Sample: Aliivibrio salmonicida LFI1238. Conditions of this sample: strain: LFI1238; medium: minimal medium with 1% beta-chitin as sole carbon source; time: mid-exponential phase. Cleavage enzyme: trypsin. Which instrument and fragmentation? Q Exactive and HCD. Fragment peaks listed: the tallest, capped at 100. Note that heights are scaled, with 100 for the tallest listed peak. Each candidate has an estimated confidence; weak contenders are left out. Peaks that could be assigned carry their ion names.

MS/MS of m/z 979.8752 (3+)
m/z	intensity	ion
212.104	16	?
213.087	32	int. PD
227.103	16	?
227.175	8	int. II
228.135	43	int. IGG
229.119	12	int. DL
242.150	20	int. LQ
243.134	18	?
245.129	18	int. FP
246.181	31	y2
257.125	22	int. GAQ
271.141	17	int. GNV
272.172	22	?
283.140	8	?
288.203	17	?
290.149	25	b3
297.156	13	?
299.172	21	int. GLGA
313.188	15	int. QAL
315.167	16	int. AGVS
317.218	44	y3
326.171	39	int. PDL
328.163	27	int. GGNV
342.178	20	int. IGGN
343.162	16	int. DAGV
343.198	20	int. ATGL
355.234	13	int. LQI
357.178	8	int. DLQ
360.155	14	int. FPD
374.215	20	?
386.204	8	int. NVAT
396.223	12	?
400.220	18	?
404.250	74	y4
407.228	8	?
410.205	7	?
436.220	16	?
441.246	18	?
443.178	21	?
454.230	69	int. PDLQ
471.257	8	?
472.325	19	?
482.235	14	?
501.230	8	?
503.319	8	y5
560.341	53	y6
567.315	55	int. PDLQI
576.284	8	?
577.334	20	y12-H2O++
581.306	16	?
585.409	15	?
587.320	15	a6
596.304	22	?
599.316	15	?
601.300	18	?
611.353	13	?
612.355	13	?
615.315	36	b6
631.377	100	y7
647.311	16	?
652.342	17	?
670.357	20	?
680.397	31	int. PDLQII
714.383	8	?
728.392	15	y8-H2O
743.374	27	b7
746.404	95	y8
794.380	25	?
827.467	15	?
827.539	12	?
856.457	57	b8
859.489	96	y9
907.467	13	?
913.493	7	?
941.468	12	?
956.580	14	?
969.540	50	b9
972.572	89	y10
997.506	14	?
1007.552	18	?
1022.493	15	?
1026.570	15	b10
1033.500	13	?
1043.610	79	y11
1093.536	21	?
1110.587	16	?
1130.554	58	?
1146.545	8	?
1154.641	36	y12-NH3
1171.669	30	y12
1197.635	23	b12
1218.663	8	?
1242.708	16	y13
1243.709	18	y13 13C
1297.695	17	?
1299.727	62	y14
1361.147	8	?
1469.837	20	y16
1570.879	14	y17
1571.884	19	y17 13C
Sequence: AAFPDLQIIGGNVATGLGAQALIDAGVSAVK 99%
Mods: none | Chemical formula: C131H217N35O41 | Calculated mass: 2936.5971 Da | Backbone bonds with an ion: 22 of 30 | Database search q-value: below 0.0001 | Protein's organism: Aliivibrio salmonicida | Precursor neutral mass: 2936.604 Da